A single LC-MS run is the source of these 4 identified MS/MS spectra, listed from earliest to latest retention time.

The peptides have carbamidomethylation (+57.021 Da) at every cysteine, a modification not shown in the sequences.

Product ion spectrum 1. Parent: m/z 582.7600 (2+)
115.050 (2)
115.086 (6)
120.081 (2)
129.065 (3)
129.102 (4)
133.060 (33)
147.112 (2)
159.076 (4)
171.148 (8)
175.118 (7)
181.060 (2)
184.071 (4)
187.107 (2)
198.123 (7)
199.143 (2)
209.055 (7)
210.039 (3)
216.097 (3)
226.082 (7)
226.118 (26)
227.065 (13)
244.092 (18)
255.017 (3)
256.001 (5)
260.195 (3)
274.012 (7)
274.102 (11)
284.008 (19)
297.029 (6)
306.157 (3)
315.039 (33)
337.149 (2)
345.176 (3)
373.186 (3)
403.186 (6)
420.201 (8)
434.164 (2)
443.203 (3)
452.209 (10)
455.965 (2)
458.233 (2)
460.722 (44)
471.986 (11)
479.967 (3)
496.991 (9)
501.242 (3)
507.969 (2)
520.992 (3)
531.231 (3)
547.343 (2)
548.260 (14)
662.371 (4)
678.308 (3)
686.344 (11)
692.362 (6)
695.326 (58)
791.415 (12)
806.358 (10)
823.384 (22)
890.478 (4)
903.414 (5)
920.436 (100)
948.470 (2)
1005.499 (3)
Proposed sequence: DQPQFQNMR selected as M+1 (0.90)
Cleavages seen: 7 of 8
Annotated peaks: 120.081 -> imm. F, 175.118 -> y1, 198.123 -> internal QP-CO, 216.097 -> a2, 226.082 -> b2-H2O, 226.118 -> internal QP, 227.065 -> b2-NH3, 244.092 -> b2, 306.157 -> y2, 373.186 -> internal PQF, 420.201 -> y3, 452.209 -> y7-NH3²⁺, 460.722 -> y7²⁺, 501.242 -> internal QPQF, 531.231 -> y4-NH3, 548.260 -> y4, 695.326 -> y5, 806.358 -> y6-NH3, 823.384 -> y6, 903.414 -> y7-NH3, 920.436 -> y7

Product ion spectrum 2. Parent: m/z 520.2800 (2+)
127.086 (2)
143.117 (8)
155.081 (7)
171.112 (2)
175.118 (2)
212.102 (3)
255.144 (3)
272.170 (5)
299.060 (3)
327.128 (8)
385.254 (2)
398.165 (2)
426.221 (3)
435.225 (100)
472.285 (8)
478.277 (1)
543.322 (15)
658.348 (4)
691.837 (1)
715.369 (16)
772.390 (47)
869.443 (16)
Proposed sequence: GLPGGN[Deamidated]ASLPR (0.99)
Precursor error: -0.3 ppm
Cleavages seen: 9 of 10
Annotated peaks: 127.086 -> internal PG-CO, 143.117 -> a2, 155.081 -> internal PG, 171.112 -> b2, 175.118 -> y1, 212.102 -> internal PGG, 255.144 -> y2-NH3, 272.170 -> y2, 327.128 -> internal PGGN[Deamidated], 385.254 -> y3, 398.165 -> internal PGGN[Deamidated]A, 426.221 -> y9-H2O²⁺, 435.225 -> y9²⁺, 472.285 -> y4, 543.322 -> y5, 658.348 -> y6, 715.369 -> y7, 772.390 -> y8, 869.443 -> y9

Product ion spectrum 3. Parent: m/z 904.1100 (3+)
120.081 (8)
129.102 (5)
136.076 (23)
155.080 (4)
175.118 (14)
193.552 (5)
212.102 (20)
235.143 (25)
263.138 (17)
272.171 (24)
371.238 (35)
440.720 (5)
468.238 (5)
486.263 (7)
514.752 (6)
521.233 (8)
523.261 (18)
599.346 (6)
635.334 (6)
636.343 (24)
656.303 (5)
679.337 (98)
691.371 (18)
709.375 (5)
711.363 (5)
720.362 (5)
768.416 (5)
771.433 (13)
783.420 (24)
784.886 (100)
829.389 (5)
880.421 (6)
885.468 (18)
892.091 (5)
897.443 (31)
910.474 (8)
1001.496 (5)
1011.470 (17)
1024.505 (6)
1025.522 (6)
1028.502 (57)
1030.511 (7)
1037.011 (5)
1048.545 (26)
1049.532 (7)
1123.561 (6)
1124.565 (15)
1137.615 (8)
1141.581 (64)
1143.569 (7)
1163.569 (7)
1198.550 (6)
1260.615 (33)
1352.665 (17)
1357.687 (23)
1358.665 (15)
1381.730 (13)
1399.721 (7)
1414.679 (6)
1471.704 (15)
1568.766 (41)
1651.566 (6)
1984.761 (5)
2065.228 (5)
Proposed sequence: GTNHLLFNMLPGGPPDYNTALDVPR selected as M+1 (0.90)
Cleavages seen: 19 of 24
Annotated peaks: 120.081 -> imm. F, 136.076 -> imm. Y, 155.080 -> internal PG, 175.118 -> y1, 212.102 -> internal PGG, 272.171 -> y2, 371.238 -> y3, 440.720 -> b8-NH3²⁺, 486.263 -> y4, 514.752 -> b9²⁺, 521.233 -> internal PGGPPD, 523.261 -> b5, 599.346 -> y5, 636.343 -> b6, 679.337 -> y12²⁺, 771.433 -> y7, 783.420 -> b7, 784.886 -> y15²⁺, 880.421 -> b8-NH3, 885.468 -> y8, 897.443 -> b8, 1011.470 -> b9-NH3, 1028.502 -> b9, 1048.545 -> y9, 1123.561 -> b10-H2O, 1124.565 -> b10-NH3, 1141.581 -> b10, 1163.569 -> y10, 1260.615 -> y11, 1352.665 -> b13, 1357.687 -> y12, 1414.679 -> y13, 1471.704 -> y14, 1568.766 -> y15

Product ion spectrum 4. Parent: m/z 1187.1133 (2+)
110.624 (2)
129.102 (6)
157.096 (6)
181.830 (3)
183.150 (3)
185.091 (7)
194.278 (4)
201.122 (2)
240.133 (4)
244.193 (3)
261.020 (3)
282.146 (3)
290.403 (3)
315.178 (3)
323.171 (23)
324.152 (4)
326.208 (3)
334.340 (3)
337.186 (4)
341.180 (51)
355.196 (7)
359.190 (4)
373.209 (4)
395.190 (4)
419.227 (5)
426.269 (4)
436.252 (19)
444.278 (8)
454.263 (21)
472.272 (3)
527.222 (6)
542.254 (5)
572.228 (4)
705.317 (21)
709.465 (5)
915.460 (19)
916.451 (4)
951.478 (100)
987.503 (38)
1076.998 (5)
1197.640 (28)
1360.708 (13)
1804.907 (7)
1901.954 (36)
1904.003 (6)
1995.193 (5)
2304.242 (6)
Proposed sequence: GVTTLPPEAFYPIPWQDWKK (0.90)
Precursor error: -3.6 ppm
Cleavages seen: 7 of 19
Annotated peaks: 129.102 -> a2, 157.096 -> b2, 201.122 -> internal VT, 240.133 -> b3-H2O, 324.152 -> internal PPE, 341.180 -> b4-H2O, 359.190 -> b4, 395.190 -> internal PPEA, 444.278 -> a5, 454.263 -> b5-H2O, 472.272 -> b5, 527.222 -> internal PWQD, 951.478 -> y15²⁺, 987.503 -> y7, 1197.640 -> y9, 1360.708 -> y10, 1804.907 -> y14, 1901.954 -> y15

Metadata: Source organism: Homo sapiens. Digestion: trypsin. Fragmentation technique: HCD.